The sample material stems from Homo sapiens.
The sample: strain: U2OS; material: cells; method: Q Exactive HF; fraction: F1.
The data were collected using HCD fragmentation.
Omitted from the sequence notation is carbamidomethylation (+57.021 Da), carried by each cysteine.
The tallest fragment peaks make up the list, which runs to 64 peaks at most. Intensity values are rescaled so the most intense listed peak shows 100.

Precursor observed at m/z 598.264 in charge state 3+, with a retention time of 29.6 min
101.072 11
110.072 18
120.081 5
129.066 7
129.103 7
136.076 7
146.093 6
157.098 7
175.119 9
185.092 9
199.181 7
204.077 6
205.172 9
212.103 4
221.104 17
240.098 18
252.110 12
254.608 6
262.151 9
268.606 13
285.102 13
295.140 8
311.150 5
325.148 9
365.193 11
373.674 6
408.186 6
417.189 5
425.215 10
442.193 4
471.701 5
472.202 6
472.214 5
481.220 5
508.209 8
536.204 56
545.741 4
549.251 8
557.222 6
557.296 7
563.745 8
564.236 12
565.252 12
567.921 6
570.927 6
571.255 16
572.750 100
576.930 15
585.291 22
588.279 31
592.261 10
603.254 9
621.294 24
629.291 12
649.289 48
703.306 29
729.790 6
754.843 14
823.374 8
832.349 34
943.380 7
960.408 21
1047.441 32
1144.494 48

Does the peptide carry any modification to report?
Yes, the peptide has oxidation on M1.

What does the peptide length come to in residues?
It has 15 residues.

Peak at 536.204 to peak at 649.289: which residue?
The two peaks differ by 113.085; this matches leucine or isoleucine (L/I), residue mass 113.084.

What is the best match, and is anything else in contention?
M[Oxidation]HGGHLPSQEDYYSR
Est. probability: 99%

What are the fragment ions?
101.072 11 Q immonium
110.072 18 H immonium
120.081 5 ?
129.066 7 ?
129.103 7 ?
136.076 7 Y immonium
146.093 6 ?
157.098 7 internal PS-CO
175.119 9 y1
185.092 9 internal PS
199.181 7 ?
204.077 6 ?
205.172 9 ?
212.103 4 ?
221.104 17 b2-CH4SO
240.098 18 ?
252.110 12 internal HGG
254.608 6 ?
262.151 9 y2
268.606 13 b5++
285.102 13 b2
295.140 8 ?
311.150 5 ?
325.148 9 b6++
365.193 11 internal GGHL
373.674 6 b7++
408.186 6 y3-NH3
417.189 5 b8++
425.215 10 y3
442.193 4 internal PSQE
471.701 5 y7-H2O++
472.202 6 y7-H2O++ M+1
472.214 5 b9-H2O++
481.220 5 b9++
508.209 8 a5
536.204 56 b5
545.741 4 b10++
549.251 8 y14+++
557.222 6 internal PSQED
557.296 7 ?
563.745 8 y9-H2O++
564.236 12 y9-NH3++
565.252 12 ?
567.921 6 ?
570.927 6 ?
571.255 16 y4-NH3
572.750 100 y9++
576.930 15 parent-CH4SO+++
585.291 22 b6-CH4SO
588.279 31 y4
592.261 10 parent-H2O+++
603.254 9 b11++
621.294 24 a6
629.291 12 y10++
649.289 48 b6
703.306 29 y5
729.790 6 ?
754.843 14 y13++
823.374 8 y14++
832.349 34 y6
943.380 7 y7-NH3
960.408 21 y7
1047.441 32 y8
1144.494 48 y9